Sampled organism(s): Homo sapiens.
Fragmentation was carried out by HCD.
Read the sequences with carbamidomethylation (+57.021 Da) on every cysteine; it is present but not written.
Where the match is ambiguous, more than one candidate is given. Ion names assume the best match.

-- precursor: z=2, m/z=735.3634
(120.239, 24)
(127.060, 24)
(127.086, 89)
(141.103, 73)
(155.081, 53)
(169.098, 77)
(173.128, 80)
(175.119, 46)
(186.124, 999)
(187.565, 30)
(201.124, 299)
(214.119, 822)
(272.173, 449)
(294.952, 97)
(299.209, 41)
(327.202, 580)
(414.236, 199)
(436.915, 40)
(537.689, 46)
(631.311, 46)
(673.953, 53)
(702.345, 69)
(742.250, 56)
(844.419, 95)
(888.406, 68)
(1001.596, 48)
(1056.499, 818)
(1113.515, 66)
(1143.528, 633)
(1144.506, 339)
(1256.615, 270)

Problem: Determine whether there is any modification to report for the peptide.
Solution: Nope.

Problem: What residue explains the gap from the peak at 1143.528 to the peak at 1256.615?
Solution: Subtraction gives 113.087, which matches the residue mass of leucine or isoleucine (L/I) (113.084).

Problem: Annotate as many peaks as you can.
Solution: 175.119 y1 | 272.173 y2 | 631.311 y5 | 702.345 y6 | 844.419 y8 | 1056.499 y10 | 1143.528 y11 | 1256.615 y12 | 214.119 b2 | 327.202 b3 | 414.236 b4 | 186.124 a2 | 299.209 a3 | 173.128 IS-CO internal | 201.124 IS internal

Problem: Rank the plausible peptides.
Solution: NVISPDAAATEEPR - 99%

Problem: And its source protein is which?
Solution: Protocadherin-12 (PCDH12, Q9NPG4), residues 1072 to 1085.

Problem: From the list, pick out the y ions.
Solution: y1, y2, y5, y6, y8, y10, y11 and y12.

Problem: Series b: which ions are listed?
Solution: b2, b3 and b4.